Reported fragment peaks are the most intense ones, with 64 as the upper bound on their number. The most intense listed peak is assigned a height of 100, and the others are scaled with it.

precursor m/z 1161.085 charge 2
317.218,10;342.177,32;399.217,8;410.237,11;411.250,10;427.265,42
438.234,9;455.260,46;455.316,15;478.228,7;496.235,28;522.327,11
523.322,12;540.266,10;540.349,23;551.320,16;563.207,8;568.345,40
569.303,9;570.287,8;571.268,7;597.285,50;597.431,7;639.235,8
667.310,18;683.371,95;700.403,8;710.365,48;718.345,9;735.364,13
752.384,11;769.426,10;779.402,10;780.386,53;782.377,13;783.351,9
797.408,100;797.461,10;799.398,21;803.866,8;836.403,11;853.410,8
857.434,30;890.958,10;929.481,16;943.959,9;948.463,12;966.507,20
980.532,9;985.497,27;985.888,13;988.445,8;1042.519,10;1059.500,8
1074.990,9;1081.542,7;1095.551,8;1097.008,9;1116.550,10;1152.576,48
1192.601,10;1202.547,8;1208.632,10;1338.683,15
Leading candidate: IGGNIIDNPAELEQFITDFSK
ID confidence: 50%
Other possibilities: IGGNIIDNPAELEQFLTDFSK, 50%
Leucine and isoleucine cannot be told apart here.
Precursor neutral mass: 2320.155 Da
Peak identities (top candidate): {"496.235": "y4", "597.285": "y5", "710.365": "y6", "857.434": "y7", "985.497": "y8", "342.177": "b4", "455.260": "b5", "568.345": "b6", "683.371": "b7", "797.408": "b8", "478.228": "y4-H2O", "1095.551": "y20-H2O 2+", "438.234": "b5-NH3", "551.320": "b6-NH3", "779.402": "b8-H2O", "780.386": "b8-NH3", "948.463": "b10-NH3", "427.265": "a5", "540.349": "a6", "1152.576": "precursor-NH3 2+", "540.266": "int PAELE"}

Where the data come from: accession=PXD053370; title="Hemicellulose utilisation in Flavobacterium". The sample derives from Flavobacterium sp. F52. Recorded for this sample: strain: DSM2064 (UW101); material: whole cells; medium: minimal A medium with xyloglucan. Proteolysis was carried out with trypsin. The mass spectrometer used for acquisition was Orbitrap Fusion.